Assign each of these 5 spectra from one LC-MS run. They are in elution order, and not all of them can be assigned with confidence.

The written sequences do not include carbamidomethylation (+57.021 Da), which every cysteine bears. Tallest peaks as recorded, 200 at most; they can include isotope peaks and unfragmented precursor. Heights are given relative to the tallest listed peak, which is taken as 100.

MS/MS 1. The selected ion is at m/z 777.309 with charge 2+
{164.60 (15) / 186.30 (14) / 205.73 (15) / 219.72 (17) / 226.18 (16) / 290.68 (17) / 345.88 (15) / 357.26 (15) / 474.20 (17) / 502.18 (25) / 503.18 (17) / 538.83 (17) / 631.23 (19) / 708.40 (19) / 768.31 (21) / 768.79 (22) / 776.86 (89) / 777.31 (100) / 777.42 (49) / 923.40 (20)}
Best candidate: CFGHETSPSDCTR (uncertain, 60%)
Explained peaks:
502.18  b4
503.18  b4+i
631.23  b5
768.31  precursor-H2O^2
768.79  precursor-NH3^2
777.31  precursor^2
923.40  y8

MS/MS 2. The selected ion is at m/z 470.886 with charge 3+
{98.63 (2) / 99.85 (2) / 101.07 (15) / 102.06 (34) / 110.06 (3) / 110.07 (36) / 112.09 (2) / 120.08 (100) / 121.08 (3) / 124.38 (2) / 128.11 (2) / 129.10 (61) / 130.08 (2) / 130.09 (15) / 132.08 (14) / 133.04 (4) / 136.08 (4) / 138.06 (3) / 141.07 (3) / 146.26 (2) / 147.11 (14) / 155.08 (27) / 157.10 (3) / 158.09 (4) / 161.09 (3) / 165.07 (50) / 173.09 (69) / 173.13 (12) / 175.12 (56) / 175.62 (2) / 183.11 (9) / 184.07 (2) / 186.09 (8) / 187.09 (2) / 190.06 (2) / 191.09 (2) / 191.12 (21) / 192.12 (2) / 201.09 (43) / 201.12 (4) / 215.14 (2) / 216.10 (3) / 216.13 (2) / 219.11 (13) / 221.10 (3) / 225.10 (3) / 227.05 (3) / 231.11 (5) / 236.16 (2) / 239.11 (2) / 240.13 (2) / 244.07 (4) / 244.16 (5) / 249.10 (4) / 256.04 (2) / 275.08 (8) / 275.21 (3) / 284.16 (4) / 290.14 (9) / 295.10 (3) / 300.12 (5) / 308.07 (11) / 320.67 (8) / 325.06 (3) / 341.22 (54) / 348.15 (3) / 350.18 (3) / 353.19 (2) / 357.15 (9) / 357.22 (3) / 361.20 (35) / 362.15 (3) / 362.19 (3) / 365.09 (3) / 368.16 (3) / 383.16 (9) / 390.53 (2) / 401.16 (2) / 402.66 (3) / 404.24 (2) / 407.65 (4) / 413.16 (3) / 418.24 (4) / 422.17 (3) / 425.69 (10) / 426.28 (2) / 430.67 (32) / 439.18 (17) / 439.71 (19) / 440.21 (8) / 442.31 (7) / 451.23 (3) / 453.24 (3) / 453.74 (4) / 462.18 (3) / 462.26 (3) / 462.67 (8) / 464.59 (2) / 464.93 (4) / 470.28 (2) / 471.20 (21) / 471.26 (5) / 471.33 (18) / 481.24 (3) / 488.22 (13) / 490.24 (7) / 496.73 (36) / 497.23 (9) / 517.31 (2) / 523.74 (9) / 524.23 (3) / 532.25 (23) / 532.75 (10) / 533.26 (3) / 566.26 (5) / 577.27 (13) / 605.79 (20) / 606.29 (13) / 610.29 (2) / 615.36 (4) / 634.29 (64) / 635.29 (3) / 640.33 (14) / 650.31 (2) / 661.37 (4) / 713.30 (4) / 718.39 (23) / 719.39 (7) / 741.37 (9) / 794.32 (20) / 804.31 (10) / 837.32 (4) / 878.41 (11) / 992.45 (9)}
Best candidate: AEFANCGGSVKDR (secure, 99%)
PTMs: only the fixed ones; Elemental formula: C57H91N19O21S; Theoretical neutral mass: 1409.6358 Da
Explained peaks:
102.06  Imm-E
112.09  Imm-R-NH3
120.08  Imm-F
121.08  Imm-F+i
133.04  Imm-C(cam)
158.09  y1-NH3
173.09  a2
175.12  y1
201.09  b2
275.08  int. CGG
290.14  y2
348.15  b3
418.24  y3
439.71  y8^2
440.21  y8^2+i
488.22  y9-NH3^2
496.73  y9^2
497.23  y9^2+i
517.31  y4
523.74  y10-NH3^2
532.25  y10^2
532.75  y10^2+i
533.26  y10^2+2i
605.79  y11^2
606.29  y11^2+i
661.37  y6
718.39  y7
719.39  y7+i
878.41  y8
992.45  y9
Likely interfering peptide: M(ox)CGSEWR [z=2] - b2 308.07, y2 361.20, b3 365.09, y4 577.27, y5 634.29, y6 794.32

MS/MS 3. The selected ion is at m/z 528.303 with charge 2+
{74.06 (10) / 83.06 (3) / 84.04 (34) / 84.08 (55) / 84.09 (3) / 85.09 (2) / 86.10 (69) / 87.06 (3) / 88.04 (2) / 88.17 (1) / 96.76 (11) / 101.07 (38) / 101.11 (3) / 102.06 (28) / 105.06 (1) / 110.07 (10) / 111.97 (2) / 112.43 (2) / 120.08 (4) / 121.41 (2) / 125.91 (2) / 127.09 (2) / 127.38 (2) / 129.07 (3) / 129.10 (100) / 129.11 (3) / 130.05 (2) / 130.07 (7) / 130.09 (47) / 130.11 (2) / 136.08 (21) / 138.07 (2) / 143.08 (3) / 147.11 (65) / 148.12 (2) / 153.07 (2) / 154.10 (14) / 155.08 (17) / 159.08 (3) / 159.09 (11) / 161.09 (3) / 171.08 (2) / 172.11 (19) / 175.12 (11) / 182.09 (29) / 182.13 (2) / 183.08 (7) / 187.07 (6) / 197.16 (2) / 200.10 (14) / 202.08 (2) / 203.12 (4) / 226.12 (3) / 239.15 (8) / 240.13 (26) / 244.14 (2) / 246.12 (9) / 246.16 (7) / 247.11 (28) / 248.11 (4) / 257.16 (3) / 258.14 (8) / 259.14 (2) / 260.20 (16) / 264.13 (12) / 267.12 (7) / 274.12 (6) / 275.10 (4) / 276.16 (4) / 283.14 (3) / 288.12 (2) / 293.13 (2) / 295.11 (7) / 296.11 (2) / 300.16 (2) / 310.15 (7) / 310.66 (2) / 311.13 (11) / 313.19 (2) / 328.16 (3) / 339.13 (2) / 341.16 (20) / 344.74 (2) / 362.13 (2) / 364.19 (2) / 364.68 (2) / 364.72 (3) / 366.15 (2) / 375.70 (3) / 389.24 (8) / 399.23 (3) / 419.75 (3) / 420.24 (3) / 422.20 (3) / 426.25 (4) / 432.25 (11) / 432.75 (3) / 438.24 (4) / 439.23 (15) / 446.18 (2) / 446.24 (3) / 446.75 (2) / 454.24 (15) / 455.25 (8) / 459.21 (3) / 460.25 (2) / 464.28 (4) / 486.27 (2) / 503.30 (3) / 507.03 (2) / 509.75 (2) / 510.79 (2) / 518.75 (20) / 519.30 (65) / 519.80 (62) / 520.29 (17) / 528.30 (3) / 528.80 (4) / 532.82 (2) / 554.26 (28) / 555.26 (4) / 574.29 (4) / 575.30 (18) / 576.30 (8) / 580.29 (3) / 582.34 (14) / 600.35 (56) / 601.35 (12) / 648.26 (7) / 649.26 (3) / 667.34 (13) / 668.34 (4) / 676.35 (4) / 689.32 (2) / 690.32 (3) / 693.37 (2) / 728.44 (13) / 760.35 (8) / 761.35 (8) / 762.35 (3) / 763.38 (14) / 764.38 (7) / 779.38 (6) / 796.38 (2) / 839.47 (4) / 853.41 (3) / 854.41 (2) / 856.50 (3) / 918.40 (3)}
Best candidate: QAQKPGWLK (secure, 99%)
PTMs: none; Elemental formula: C49H78N14O12; Theoretical neutral mass: 1054.5924 Da
Explained peaks:
84.04  Imm-Q-NH3
84.08  Imm-K-NH3
85.09  Imm-K-NH3+i
86.10  Imm-L/I
101.07  a1
101.11  Imm-K
127.09  int. PG-CO
129.10  y1-H2O
130.09  y1-NH3
147.11  y1
148.12  y1+i
155.08  int. PG
159.09  Imm-W
172.11  a2
182.09  b2-H2O
183.08  b2-NH3
200.10  b2
257.16  int. QK
260.20  y2
310.15  b3-H2O
311.13  b3-NH3
328.16  b3
341.16  int. PGW
364.72  y6^2
420.24  y7-NH3^2
438.24  b4-H2O
439.23  b4-NH3
454.24  int. PGWL
455.25  int. PGWL+i
464.28  y8^2
486.27  y4-NH3
503.30  y4
519.30  precursor-H2O^2
528.30  precursor^2
528.80  precursor^2+i
600.35  y5
601.35  y5+i
728.44  y6
779.38  b7-NH3
839.47  y7-NH3
856.50  y7

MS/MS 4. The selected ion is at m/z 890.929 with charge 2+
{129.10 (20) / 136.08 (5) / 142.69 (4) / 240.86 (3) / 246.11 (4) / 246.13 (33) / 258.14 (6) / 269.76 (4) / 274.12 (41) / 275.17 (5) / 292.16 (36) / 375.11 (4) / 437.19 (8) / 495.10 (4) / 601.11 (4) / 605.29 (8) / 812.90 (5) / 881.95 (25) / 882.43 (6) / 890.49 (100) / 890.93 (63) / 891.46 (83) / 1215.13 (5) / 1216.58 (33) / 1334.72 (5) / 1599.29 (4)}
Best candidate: CIYKPGTQLDNSEQK (probable, 90%)
PTMs: only the fixed ones; Elemental formula: C75H121N21O27S; Theoretical neutral mass: 1779.8461 Da
Explained peaks:
129.10  y1-H2O
136.08  Imm-Y
246.13  a2
258.14  y2-NH3
274.12  b2
275.17  y2
292.16  int. YK
437.19  b3
605.29  y5
890.93  precursor^2
1216.58  y11

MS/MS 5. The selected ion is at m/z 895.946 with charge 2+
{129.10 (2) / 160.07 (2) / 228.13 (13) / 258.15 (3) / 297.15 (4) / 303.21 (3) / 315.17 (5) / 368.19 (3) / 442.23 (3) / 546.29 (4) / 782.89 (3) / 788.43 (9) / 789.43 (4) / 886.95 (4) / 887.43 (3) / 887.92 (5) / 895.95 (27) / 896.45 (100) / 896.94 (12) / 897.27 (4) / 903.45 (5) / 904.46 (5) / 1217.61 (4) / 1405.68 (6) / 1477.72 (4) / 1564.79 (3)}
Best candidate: LNSASTSNLDLENERK (secure, 99%)
PTMs: none; Elemental formula: C72H123N23O30; Theoretical neutral mass: 1789.8806 Da
Explained peaks:
129.10  y1-H2O
228.13  b2
297.15  b3-H2O
303.21  y2
315.17  b3
368.19  b4-H2O
546.29  y4
788.43  y6
886.95  precursor-H2O^2
887.43  precursor-NH3^2
903.45  y7
904.46  y7+i
1217.61  y10
1405.68  y12

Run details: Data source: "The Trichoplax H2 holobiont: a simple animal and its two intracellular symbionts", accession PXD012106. Taxon: Trichoplax sp. H2. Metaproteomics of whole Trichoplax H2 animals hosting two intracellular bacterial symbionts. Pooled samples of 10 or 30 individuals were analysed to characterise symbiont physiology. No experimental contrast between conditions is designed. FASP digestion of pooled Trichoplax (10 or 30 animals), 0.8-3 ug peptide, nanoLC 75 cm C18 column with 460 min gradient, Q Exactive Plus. The sample: material: whole animals. enzyme=trypsin. Ions fragmented via HCD.